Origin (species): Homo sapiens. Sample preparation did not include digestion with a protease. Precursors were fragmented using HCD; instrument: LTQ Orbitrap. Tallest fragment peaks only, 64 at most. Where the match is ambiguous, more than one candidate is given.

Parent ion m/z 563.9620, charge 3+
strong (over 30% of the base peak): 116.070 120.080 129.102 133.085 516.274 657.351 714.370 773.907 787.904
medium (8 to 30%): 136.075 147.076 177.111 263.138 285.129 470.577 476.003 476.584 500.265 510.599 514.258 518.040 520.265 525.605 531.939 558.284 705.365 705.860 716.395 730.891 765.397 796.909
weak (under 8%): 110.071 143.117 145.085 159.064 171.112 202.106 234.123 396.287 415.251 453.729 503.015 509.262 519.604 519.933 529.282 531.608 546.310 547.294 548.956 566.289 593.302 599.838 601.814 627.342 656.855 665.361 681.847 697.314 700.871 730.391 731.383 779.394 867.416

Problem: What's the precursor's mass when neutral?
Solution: 1688.864 Da [(m/z − 1.00728) × 3].

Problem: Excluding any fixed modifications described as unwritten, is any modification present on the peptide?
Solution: Nope.

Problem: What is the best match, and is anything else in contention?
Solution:
- DRELISERWKNFP (99%)

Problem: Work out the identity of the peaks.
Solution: 116.070 y1, 120.080 imm F, 263.138 y2, 500.265 b8++, 514.258 b4, 558.284 precursor-NH3+++, 593.302 b9++, 627.342 b5, 657.351 b10++, 700.871 y11-H2O++, 705.365 b11-H2O++, 705.860 b11-NH3++, 714.370 b6, 779.394 b12-NH3++, 787.904 b12++

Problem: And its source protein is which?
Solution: Hemopexin (HPX, P02790), residues 82 to 94.

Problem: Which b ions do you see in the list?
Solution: b4, b5, b6, b8, b9, b10 and b12.